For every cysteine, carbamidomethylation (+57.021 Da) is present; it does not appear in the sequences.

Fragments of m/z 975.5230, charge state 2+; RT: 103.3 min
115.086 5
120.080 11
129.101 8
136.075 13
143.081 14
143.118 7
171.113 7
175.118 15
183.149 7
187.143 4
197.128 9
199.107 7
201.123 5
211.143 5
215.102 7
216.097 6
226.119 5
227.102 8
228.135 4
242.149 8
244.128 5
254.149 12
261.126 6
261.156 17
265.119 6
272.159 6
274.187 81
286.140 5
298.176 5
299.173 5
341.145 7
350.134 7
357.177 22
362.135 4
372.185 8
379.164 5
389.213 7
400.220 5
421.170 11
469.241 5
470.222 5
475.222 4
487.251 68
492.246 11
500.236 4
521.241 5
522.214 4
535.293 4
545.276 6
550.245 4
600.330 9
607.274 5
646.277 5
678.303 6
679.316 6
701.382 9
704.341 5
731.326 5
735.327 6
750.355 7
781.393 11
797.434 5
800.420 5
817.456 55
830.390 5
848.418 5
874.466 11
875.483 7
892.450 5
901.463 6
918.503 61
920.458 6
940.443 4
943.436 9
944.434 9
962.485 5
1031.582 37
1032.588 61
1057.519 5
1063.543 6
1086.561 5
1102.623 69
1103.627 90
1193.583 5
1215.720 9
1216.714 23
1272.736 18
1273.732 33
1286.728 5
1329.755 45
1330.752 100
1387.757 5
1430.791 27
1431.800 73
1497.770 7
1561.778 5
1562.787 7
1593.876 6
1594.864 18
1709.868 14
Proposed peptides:
- AAVDYTGGLAITPAFLDVR, probability 99%
Mods: none
Precursor error: +2.9 ppm
Cleavages seen: 14 of 18
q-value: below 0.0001
Species: Toxoplasma gondii
Assigned peaks:
- y10 isotope, 1103.627
- y2, 274.187
- y10, 1102.623
- y8, 918.503
- y7, 817.456
- y13, 1329.755
- y9, 1031.582
- y14, 1430.791
- b4, 357.177
- y12, 1272.736
- y1, 175.118
- b2, 143.081
- Imm-Y, 136.075
- Imm-F, 120.080
- y11, 1215.720
- b3, 242.149
- y3-NH3, 372.185
- y3, 389.213
- b8, 735.327
- int(TGG), 216.097
- y15, 1593.876
- b7, 678.303
- int(AVD), 286.140
- y7-NH3, 800.420
- y15++, 797.434
- b9, 848.418
- int(GGLA), 299.173
- a2, 115.086
- int(GGL), 228.135

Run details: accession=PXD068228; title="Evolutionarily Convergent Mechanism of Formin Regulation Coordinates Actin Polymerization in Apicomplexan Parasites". Organism(s): Toxoplasma gondii ME49. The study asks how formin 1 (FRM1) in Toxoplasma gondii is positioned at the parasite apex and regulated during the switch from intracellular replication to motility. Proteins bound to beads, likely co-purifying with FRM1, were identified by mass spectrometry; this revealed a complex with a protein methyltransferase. Conditions of this sample: strain: ME49; extract: in-gel tryptic digest. Proteolysis: trypsin. The mass spectrometer was Orbitrap Eclipse.